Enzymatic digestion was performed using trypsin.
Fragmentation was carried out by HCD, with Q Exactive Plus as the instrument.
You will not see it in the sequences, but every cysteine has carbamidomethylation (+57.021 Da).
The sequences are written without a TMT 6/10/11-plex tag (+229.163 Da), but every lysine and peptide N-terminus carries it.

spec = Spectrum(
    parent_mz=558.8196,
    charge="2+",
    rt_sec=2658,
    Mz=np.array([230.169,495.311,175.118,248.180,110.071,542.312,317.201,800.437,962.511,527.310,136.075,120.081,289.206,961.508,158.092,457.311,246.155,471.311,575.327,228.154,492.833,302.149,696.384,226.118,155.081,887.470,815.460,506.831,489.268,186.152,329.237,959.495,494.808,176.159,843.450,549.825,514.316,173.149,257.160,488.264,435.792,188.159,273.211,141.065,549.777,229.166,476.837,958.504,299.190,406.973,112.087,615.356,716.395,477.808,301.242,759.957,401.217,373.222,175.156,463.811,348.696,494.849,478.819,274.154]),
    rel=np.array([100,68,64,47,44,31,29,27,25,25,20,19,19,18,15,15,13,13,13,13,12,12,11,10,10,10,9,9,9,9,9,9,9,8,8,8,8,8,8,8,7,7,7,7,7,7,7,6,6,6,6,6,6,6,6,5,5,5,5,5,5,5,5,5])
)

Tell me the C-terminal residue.
Residue: arginine (R).

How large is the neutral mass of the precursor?
1115.625 Da, obtained as 2 × (m/z − 1.00728).

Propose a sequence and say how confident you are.
SPQPGFVR
Match probability: 95%

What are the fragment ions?
175.118: y1 +R
575.327: y5
800.437: y7 +PQ
317.201: b1 +S
542.312: b3 +PQ
696.384: b5 +PG
843.450: b6 +F
158.092: y1-NH3
257.160: y2-NH3
289.206: a1
514.316: a3
815.460: a6
302.149: int. PGF
401.217: int. PGFV
112.087: immonium R-NH3
120.081: immonium F
230.169: cleaved tag

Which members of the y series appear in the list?
y1, y5 and y7.

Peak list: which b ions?
b1, b3, b5 and b6.